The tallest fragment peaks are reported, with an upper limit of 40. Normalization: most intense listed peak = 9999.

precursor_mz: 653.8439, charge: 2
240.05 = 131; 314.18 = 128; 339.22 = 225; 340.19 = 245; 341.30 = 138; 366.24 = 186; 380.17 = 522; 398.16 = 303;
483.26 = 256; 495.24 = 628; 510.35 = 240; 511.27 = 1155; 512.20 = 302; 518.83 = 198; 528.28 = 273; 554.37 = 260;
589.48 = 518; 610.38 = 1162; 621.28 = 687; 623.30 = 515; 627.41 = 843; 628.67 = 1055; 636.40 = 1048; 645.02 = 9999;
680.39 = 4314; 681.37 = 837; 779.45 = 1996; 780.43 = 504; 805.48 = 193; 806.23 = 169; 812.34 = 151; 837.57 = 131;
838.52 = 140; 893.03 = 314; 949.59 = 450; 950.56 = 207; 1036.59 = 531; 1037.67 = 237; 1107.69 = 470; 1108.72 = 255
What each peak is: 366.24 = y3+, 495.24 = y4+, 623.30 = y5+, 680.39 = y6+, 779.45 = y7+, 949.59 = y9+, 1036.59 = y10+, 1107.69 = y11+, 554.37 = y11++, 528.28 = b6+, 627.41 = b7+, 340.19 = b4-H2O+, 398.16 = b5-NH3+, 510.35 = b6-H2O+, 511.27 = b6-NH3+, 610.38 = b7-NH3+, 645.02 = p-H2O++, 512.20 = b6-NH3+ iso1, 681.37 = y6+ iso1, 780.43 = y7+ iso1, 950.56 = y9+ iso1
Peptide candidates:
* QAASGLVGQENAR[Label:13C(6)] | secure, 99%
Mass error: -0.0 ppm | Matched intensity: 80% | Cleavages seen: 8 of 12 | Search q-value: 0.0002 | From protein: RuvB-like 1 (RUVBL1, Q9Y265) | Location: 34-46 | Protein's organism: Homo sapiens

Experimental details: Species of origin: Homo sapiens. Sample details: strain: Flp-In T-REx 293; material: cells; time: 3 h induction. Enzymatic digestion was performed using trypsin. The instrument was LTQ Orbitrap Elite. Low-resolution MS/MS; allow 0.5 m/z on fragment masses.